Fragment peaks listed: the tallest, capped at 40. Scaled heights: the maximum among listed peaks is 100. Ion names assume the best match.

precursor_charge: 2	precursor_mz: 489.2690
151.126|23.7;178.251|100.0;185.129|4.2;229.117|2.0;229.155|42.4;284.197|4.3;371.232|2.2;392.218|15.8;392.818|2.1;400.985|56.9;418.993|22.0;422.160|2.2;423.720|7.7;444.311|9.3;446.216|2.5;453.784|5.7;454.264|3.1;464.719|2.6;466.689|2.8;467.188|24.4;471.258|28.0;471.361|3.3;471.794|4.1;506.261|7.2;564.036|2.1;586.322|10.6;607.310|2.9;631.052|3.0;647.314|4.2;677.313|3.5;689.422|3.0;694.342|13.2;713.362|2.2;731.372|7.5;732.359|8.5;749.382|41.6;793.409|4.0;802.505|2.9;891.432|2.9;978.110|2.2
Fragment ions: y(2) +PL (229.155), y(3) +Y (392.218), y(4) +N (506.261), y(5) +T (607.310), y(6) +S (694.342), y(7) +V (793.409), b(2) +AL (185.129), b(3) +V (284.197), b(4) +S (371.232), b(6) +TN (586.322), b(7) +Y (749.382), y(6)-NH3 (677.313), b(5)-H2O (454.264), b(7)-H2O (731.372), b(7)-NH3 (732.359)
Leading candidate: ALVSTNYPL [0.99]
Calculated mass: 976.5229 Da; Precursor mass error: +0.5 ppm; Taxon: Homo sapiens; Measured neutral mass: 976.523 Da

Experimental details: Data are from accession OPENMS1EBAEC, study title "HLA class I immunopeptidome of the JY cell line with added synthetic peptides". The sample derives from Homo sapiens. Conditions of this sample: strain: JY cell line. Was there a digestion step? No, the peptides were measured without protease treatment. Which fragmentation method? CID.